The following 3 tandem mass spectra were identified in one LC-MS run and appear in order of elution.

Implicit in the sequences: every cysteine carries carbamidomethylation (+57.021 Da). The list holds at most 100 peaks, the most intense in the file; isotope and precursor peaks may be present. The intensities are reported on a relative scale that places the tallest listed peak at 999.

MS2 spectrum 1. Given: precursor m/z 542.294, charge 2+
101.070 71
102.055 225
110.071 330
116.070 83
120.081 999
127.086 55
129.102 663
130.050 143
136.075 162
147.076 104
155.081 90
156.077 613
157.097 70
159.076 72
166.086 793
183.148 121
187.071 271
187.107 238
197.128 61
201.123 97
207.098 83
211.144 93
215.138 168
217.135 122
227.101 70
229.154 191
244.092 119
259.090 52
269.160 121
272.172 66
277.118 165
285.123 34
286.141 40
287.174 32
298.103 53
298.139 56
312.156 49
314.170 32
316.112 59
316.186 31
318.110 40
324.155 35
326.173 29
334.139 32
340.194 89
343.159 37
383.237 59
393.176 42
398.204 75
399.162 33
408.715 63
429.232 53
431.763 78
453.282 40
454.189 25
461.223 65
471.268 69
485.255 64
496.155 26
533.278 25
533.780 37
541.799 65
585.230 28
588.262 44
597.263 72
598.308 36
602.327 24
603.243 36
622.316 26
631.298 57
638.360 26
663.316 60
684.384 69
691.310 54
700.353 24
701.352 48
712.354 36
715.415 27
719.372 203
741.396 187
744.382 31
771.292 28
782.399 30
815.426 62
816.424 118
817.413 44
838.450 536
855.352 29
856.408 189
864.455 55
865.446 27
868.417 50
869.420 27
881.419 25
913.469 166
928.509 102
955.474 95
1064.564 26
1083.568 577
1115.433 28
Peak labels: y1 156.077, y2 269.160, y3 340.194, y4 453.282, y7 712.354, y9 856.408, y10 955.474, b7 631.298, b8 744.382, b9 815.426, b10 928.509, b2-NH3 211.144, precursor-H2O²⁺ 533.278, precursor-NH3²⁺ 533.780, precursor 1083.568, immonium H 110.071
ID: KVGSSGDIALH
Confidence: 99%
Share of listed intensity explained: 22%
Bond coverage: 7 of 10
Protein's organism: Mus musculus

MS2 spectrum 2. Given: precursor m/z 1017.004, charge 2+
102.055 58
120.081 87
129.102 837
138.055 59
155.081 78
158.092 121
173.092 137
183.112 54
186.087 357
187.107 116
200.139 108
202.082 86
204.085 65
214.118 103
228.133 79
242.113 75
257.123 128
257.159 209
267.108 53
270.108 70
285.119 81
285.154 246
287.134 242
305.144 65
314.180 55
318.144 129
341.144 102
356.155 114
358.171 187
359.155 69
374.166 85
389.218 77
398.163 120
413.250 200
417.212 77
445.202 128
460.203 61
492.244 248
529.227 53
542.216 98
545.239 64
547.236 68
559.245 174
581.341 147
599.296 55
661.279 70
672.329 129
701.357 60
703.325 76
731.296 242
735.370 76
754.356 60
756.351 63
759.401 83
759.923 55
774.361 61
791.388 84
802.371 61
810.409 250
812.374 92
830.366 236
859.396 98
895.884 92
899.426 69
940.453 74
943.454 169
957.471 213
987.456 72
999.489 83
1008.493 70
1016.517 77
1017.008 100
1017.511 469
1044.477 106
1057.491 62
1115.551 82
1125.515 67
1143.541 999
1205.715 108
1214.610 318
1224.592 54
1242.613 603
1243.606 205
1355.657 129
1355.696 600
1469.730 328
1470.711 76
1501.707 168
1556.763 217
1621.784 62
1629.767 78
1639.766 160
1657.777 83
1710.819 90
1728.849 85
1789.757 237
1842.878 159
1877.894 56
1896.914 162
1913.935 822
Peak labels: y3 305.144, y8 791.388, b3 214.118, b4 285.154, b5 413.250, b7 581.341, b10 810.409, b11 957.471, b13 1143.541, b14 1242.613, b15 1355.696, b16 1469.730, b16²⁺ 735.370, b17 1556.763, b19 1728.849, b20 1842.878, b21 1913.935, y1-H2O 102.055, y2-H2O 173.092, y3-H2O 287.134, y4-H2O 358.171, y4-NH3 359.155, y5-NH3 460.203, y6-NH3 547.236, y7-NH3 661.279, y8-NH3 774.361, b11-NH3 940.453, b13-H2O 1125.515, b14-H2O 1224.592, b19-H2O 1710.819, b21-NH3 1896.914, a2 129.102, a4 257.159, a13 1115.551, a14 1214.610, precursor-NH3²⁺ 1008.493, int. AN-CO 158.092, int. AN 186.087, int. AK 200.139, int. NS 202.082, int. LN 228.133, int. ANA 257.123, int. GGAK 314.180, int. NSTA 374.166, immonium F 120.081, b14 iso1 1243.606
ID: VGGAKPAGGDFGEVLNSTANAT
Confidence: 99%
Share of listed intensity explained: 62%
Bond coverage: 14 of 21
Protein's organism: Mus musculus

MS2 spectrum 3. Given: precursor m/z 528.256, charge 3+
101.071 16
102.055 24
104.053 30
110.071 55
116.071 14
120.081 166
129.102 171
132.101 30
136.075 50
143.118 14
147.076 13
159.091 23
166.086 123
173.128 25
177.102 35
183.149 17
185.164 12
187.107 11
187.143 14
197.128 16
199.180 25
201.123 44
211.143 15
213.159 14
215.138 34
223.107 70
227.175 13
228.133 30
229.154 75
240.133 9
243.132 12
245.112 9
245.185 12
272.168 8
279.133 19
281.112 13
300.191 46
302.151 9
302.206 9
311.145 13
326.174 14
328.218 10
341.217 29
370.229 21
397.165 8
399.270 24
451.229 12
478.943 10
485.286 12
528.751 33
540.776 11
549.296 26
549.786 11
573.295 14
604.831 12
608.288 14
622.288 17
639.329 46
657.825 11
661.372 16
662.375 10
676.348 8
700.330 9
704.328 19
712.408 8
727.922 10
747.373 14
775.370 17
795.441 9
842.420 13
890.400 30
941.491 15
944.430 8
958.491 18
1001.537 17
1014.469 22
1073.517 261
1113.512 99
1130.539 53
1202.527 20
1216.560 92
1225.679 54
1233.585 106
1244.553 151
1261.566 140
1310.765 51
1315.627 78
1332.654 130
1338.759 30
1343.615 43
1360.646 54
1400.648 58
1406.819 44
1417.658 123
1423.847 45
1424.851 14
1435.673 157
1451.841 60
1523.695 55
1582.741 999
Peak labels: y1 166.086, y2 223.107, y8 944.430, b3 370.229, b6 639.329, b8 958.491, b9 1073.517, b10 1130.539, b12 1360.646, b13 1417.658, b10-NH3 1113.512, b11-NH3 1244.553, b11-H2O²⁺ 622.288, b12-NH3 1343.615, b13-NH3 1400.648, b13-H2O²⁺ 700.330, a12 1332.654, precursor 1582.741, immonium M 104.053, immonium F 120.081, immonium Y 136.075
ID: RGRPGDRYDGMVGF
Confidence: 99%
Share of listed intensity explained: 52%
Bond coverage: 7 of 13
Protein's organism: Mus musculus

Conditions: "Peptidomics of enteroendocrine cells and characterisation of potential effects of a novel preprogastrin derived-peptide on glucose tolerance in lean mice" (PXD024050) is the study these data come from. Organism of origin: Mus musculus. Peptidomics of mouse enteroendocrine cells (FACS-purified NeuroD1/YFP-positive cells), gastrointestinal tissue and primary intestinal culture supernatants to identify novel gut-derived peptides. Designs include regional comparison along the gut, basal versus forskolin/IBMX/glucose-stimulated secretion, and lean versus high fat diet-fed mice. Selected candidate peptides were then tested in vivo for effects on glucose tolerance. Peptides analyzed as is, no protease digest. Which instrument? Q Exactive.